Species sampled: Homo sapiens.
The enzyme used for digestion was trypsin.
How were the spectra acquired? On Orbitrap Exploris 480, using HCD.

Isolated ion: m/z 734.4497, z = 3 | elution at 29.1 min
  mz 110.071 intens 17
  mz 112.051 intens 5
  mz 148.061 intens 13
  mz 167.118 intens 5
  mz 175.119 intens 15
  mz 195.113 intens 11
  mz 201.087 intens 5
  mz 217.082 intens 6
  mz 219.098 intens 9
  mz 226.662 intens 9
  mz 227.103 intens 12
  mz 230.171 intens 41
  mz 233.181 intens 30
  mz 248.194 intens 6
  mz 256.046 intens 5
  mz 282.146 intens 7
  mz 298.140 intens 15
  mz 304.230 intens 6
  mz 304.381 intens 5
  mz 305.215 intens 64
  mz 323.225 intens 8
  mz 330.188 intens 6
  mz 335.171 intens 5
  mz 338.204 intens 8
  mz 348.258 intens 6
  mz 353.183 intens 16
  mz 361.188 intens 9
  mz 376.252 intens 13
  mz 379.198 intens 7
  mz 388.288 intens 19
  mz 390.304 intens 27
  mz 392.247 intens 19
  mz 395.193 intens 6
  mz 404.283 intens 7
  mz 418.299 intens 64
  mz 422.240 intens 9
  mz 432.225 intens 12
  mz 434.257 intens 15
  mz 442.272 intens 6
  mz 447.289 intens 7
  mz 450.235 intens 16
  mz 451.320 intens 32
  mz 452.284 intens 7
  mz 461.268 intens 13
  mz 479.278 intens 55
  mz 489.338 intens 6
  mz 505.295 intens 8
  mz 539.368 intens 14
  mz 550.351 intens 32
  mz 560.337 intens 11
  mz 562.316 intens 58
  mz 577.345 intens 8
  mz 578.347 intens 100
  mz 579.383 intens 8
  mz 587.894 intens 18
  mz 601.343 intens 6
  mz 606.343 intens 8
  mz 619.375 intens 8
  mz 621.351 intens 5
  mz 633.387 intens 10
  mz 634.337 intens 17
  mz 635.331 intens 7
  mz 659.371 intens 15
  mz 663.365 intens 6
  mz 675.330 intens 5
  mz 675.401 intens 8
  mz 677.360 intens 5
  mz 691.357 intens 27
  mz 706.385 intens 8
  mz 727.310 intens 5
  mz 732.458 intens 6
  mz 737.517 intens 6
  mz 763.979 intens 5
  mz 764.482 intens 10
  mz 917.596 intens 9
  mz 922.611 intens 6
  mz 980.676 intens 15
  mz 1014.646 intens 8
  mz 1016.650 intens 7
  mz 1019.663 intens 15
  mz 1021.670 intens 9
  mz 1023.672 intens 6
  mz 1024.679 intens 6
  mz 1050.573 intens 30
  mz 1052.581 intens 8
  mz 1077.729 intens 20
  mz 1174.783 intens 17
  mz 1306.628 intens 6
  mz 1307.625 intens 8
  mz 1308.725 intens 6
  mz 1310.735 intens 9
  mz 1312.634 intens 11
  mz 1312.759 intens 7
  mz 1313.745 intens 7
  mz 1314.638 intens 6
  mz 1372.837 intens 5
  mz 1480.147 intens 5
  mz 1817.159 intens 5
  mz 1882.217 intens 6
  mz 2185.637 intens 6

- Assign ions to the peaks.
  int(PPS) at 282.146 | cleaved tag at 305.215 | int(PPSA) at 353.183 | int(PPPS) at 379.198 | b1 at 392.247 | int(PPPSA) at 450.235 | y1 at 451.320 | b2-H2O at 461.268 | b2 at 479.278 | y4 2+ at 539.368 | a3 at 550.351 | b3-H2O at 560.337 | b3 at 578.347 | y5-NH3 2+ at 579.383 | y5 2+ at 587.894 | b4 at 675.401 | y9 2+ at 763.979 | y9 2+ 13C at 764.482 | y3 at 980.676 | y4 at 1077.729 | y5 at 1174.783

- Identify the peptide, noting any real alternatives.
  (tmtpro)-SSVPPPSAPPPK(tmtpro)K(tmtpro)
Posterior probability: 0.99

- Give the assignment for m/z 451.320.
  Ion: y1. m/z: 451.320. Corresponds to the last residue (K), charge 1+.

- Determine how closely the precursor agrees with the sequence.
  -5.8 ppm, based on a calculated m/z of 734.4540.

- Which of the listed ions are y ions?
  y1, y3, y4, y5 and y9.

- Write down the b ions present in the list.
  b1, b2, b3 and b4.